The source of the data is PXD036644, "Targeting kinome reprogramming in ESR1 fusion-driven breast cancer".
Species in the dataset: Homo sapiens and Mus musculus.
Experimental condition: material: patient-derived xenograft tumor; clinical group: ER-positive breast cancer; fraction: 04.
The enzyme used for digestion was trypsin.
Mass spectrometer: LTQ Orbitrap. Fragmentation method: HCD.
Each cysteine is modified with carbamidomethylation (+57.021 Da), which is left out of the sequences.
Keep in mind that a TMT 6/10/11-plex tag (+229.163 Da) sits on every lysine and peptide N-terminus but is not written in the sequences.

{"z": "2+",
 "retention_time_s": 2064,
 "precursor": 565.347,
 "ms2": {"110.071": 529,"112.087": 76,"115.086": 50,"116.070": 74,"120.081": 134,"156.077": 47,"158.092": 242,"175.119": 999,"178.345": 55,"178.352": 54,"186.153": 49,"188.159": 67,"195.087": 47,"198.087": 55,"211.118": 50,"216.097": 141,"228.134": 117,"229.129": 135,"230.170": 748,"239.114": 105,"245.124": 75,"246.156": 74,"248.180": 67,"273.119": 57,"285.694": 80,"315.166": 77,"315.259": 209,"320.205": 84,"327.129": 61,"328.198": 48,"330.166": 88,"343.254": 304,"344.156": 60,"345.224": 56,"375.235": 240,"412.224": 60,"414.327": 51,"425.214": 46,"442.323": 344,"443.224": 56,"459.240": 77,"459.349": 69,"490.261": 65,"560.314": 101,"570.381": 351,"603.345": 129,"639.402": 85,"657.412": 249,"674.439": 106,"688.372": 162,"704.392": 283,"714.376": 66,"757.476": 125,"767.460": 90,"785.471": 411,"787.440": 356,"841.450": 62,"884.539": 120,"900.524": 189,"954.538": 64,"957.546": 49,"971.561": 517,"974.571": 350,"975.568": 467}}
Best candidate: LVQSQVAR
ID confidence: 99%
PTMs: only the fixed ones
Elemental formula: C46[13C]4H89N14[15N]O14
Monoisotopic mass: 1128.6818 Da
Intensity explained: 56%
Backbone bonds with an ion: 7 of 7
Organism: Homo sapiens
Observed mass: 1128.679 Da
Assigned peaks: immonium R-NH3 112.087 | y1-NH3 158.092 | y1 175.119 | internal-QS-H2O 198.087 | internal-QS 216.097 | internal-VQ 228.134 | y2-NH3 229.129 | intact tag 230.170 | y2 246.156 | internal-VQS 315.166 | a1 315.259 | y3-NH3 328.198 | b1 343.254 | internal-QSQ 344.156 | y3 345.224 | a2 414.327 | b2 442.323 | internal-VQSQ 443.224 | y5 560.314 | b3 570.381 | b4-H2O 639.402 | b4 657.412 | y6 688.372 | a5 757.476 | b5-H2O 767.460 | b5 785.471 | y7 787.440 | b6 884.539